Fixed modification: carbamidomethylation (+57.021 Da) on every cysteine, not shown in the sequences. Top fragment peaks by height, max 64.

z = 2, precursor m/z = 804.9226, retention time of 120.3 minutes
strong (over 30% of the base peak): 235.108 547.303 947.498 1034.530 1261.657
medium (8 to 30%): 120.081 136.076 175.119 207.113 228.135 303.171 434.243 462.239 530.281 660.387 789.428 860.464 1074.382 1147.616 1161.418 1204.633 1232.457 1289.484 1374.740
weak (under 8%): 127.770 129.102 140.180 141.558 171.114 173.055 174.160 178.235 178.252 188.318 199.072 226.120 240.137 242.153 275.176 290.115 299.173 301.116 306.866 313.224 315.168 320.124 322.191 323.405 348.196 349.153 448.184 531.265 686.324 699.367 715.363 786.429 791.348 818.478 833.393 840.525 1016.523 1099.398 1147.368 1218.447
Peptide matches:
1. AYIGGLSSAEIPQFR	0.99
Share of listed intensity explained: 74%
Backbone bonds with an ion: 12 of 14
Order not shown by the fragments: A1-Y2, P12-Q13
What each peak is: 120.08 is imm(F); 136.08 is imm(Y); 171.11 is internal IG; 175.12 is y1; 207.11 is a2; 226.12 is internal PQ; 228.14 is internal IGG; 235.11 is b2; 315.17 is internal GGLS; 322.19 is y2; 348.20 is b3; 434.24 is a5; 462.24 is b5; 547.30 is y4; 660.39 is y5; 789.43 is y6; 860.46 is y7; 947.50 is y8; 1016.52 is y9-18; 1034.53 is y9; 1147.62 is y10; 1204.63 is y11; 1261.66 is y12; 1374.74 is y13

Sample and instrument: The origin of the sample is Caenorhabditis elegans. The peptides result from digestion with trypsin. Note that the data were acquired on Orbitrap Fusion Lumos with HCD fragmentation.